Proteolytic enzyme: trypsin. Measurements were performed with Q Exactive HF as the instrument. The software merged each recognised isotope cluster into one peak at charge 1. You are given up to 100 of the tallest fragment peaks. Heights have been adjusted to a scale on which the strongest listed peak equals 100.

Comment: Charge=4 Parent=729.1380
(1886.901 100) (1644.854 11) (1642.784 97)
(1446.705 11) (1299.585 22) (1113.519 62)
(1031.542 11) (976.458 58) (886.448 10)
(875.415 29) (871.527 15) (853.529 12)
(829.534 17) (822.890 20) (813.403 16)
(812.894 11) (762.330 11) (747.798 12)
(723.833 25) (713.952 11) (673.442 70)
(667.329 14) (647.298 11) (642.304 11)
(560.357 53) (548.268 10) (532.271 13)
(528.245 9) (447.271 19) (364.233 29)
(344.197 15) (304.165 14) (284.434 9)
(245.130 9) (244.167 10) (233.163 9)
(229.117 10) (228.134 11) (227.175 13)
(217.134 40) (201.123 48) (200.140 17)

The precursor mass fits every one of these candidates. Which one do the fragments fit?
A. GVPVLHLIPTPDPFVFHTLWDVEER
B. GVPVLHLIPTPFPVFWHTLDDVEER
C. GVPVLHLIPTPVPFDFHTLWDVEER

B; GVPVLHLIPTPFPVFWHTLDDVEER.

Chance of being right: 99%
Assignments:
y15: 1886.901
y13: 1642.784
int. PVLHLI: 673.442
y9: 1113.519
y8: 976.458
int. PVLHL: 560.357
int. LD-CO: 201.123
int. PF-CO: 217.134
y7: 875.415
int. LHL: 364.233
y11++: 723.833
y10: 1299.585
int. PVLH: 447.271
b8: 829.534
int. FPV: 344.197
y2: 304.165
int. LI: 227.175
y4: 532.271
y5: 647.298
y6: 762.330
y13-H2O++: 812.894
int. LD: 229.117
y13+++: 548.268
int. PF: 245.130